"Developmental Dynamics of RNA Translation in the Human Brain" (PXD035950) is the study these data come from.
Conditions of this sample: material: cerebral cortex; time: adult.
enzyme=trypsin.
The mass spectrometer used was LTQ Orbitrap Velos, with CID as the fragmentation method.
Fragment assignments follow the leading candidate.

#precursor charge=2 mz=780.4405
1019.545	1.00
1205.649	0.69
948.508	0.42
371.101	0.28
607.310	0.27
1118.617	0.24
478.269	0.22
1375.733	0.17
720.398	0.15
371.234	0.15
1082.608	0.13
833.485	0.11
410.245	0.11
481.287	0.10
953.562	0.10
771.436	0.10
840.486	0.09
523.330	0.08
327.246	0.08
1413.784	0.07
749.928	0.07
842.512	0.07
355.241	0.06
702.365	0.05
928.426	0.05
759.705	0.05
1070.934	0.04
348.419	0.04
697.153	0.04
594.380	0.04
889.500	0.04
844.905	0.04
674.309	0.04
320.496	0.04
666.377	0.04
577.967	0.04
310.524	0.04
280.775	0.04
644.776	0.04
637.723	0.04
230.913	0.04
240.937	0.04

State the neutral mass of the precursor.
The m/z less the proton mass (1.00728), all multiplied by 2, is 1558.866 Da.

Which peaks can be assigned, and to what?
mz,ion
1019.545,y9
1205.649,y11
948.508,y8
607.310,y5
1118.617,y10
478.269,y4
1375.733,y13
720.398,y6
1082.608,b11
833.485,y7
953.562,b10
771.436,p-H2O^2
840.486,b9
523.330,b6-H2O
1413.784,b14

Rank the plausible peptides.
{"AIGLSVADLIESMLK": "99%"}

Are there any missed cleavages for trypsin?
There are none.